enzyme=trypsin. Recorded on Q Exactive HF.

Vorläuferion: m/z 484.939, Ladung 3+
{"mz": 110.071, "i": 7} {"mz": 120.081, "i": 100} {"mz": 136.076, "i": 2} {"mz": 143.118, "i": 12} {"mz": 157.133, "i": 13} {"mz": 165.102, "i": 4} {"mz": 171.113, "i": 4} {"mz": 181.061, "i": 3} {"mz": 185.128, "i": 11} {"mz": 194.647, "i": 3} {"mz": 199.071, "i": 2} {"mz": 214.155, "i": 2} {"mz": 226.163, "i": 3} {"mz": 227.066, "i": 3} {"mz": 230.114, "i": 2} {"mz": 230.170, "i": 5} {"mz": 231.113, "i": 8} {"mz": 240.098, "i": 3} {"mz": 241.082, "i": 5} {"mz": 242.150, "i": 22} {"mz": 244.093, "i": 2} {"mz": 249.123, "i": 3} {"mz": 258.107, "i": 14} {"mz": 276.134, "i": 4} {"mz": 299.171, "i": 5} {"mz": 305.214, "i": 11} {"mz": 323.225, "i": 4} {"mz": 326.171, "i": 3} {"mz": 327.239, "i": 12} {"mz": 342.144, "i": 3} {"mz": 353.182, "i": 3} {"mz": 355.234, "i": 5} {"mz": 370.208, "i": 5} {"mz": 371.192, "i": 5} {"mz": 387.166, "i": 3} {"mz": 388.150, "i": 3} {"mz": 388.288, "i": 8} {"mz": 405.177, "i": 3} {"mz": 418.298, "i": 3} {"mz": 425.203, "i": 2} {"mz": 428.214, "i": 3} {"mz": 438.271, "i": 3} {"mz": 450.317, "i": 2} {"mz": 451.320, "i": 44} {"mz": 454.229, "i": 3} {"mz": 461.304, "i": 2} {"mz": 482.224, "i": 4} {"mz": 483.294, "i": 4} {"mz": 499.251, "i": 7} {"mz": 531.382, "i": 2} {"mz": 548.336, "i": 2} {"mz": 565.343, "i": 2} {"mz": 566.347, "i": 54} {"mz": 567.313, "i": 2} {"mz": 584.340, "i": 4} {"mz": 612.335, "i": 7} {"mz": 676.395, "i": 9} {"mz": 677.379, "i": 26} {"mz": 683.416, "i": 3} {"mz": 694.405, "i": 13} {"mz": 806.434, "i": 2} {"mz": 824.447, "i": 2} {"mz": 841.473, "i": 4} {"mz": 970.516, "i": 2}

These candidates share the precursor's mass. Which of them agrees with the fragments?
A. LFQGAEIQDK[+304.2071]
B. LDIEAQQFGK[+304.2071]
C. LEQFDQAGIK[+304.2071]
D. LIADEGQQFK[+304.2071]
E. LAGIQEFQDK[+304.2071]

E, LAGIQEFQDK[+304.2071]. Ion types: b and y; matched: 4 for A, 2 for B, 3 for C, 2 for D and 11 for E.

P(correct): 0.99
Fragment annotation:
mz,ion
451.320,y1
226.163,y1^2
566.347,y2
694.405,y3
841.473,y4
970.516,y5
185.128,b2
242.150,b3
355.234,b4
483.294,b5
612.335,b6
548.336,y2-18
676.395,y3-18
677.379,y3-17
824.447,y4-17
157.133,a2
214.155,a3
327.239,a4
584.340,a6
143.118,GI-28 internal
171.113,GI internal
230.114,QE-28 internal
240.098,QE-18 internal
244.093,QD internal
258.107,QE internal
276.134,FQ internal
299.171,GIQ internal
353.182,IQE-18 internal
370.208,AGIQ internal
371.192,IQE internal
387.166,QEF-18 internal
405.177,QEF internal
428.214,GIQE internal
120.081,Imm-F
305.214,tag ion